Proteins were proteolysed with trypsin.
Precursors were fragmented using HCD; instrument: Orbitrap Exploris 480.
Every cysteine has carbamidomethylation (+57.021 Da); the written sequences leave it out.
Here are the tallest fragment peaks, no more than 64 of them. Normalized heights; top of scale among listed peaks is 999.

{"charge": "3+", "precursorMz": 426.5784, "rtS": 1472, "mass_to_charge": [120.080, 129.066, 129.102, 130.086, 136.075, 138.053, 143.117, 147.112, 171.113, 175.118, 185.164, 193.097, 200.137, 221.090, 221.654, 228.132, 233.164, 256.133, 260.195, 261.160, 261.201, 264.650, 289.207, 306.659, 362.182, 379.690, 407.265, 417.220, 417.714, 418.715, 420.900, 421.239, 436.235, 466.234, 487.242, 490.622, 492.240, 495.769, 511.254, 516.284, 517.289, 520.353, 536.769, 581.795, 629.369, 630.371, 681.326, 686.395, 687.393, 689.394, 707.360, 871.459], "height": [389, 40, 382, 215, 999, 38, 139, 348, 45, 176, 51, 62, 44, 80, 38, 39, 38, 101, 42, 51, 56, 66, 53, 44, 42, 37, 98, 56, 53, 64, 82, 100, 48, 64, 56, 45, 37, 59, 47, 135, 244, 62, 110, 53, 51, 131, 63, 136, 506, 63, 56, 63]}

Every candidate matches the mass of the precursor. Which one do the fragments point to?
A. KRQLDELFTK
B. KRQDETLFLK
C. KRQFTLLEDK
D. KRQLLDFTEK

KRQDETLFLK, candidate B.

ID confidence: firm, 99%
Peak labels: {"y1": 147.112, "y2": 260.195, "y3": 407.265, "y4": 520.353, "b4^2": 264.650, "b6^2": 379.690, "b7": 871.459, "b7^2": 436.235, "y1-H2O": 129.102, "y1-NH3": 130.086, "b4-NH3": 511.254, "b4-NH3^2": 256.133, "prec-NH3^3": 420.900, "F immonium": 120.080, "prec-NH3^3 M+1": 421.239}